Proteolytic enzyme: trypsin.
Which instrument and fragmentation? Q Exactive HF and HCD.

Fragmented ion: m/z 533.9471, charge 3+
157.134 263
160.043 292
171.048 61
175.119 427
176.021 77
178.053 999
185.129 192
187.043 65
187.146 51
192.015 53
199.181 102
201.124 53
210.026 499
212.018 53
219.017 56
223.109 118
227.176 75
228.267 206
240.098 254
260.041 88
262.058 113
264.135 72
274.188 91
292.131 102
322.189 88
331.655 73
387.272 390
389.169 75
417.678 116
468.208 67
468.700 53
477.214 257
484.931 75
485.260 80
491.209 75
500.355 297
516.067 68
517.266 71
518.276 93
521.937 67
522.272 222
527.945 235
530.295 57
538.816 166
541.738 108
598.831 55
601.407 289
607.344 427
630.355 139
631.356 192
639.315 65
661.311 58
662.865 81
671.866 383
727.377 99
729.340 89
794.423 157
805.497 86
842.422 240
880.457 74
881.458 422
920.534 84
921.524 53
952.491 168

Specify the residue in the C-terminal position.
Arginine, written R.

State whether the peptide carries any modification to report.
No modifications to list.

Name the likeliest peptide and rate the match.
EQEHRDGFTILVR
ID confidence: confident

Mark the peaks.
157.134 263 n/a
160.043 292 n/a
171.048 61 n/a
175.119 427 y1
176.021 77 n/a
178.053 999 n/a
185.129 192 n/a
187.043 65 n/a
187.146 51 n/a
192.015 53 n/a
199.181 102 n/a
201.124 53 n/a
210.026 499 n/a
212.018 53 n/a
219.017 56 n/a
223.109 118 n/a
227.176 75 n/a
228.267 206 n/a
240.098 254 b2-H2O
260.041 88 n/a
262.058 113 n/a
264.135 72 n/a
274.188 91 y2
292.131 102 n/a
322.189 88 n/a
331.655 73 b5-H2O^2
387.272 390 y3
389.169 75 b6-H2O^2
417.678 116 b7-H2O^2
468.208 67 n/a
468.700 53 n/a
477.214 257 n/a
484.931 75 n/a
485.260 80 n/a
491.209 75 b8-H2O^2
500.355 297 y4
516.067 68 n/a
517.266 71 n/a
518.276 93 n/a
521.937 67 n/a
522.272 222 n/a
527.945 235 parent-H2O^3
530.295 57 y9-NH3^2
538.816 166 y9^2
541.738 108 b9-H2O^2
598.831 55 y10-NH3^2
601.407 289 y5
607.344 427 y10^2
630.355 139 n/a
631.356 192 n/a
639.315 65 n/a
661.311 58 n/a
662.865 81 y11-H2O^2
671.866 383 y11^2
727.377 99 y12-NH3^2
729.340 89 n/a
794.423 157 n/a
805.497 86 y7
842.422 240 n/a
880.457 74 n/a
881.458 422 n/a
920.534 84 n/a
921.524 53 n/a
952.491 168 n/a

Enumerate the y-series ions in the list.
y1, y2, y3, y4, y5, y7, y9, y10 and y11.

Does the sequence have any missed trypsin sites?
Missed cleavage count: 1; located after R5.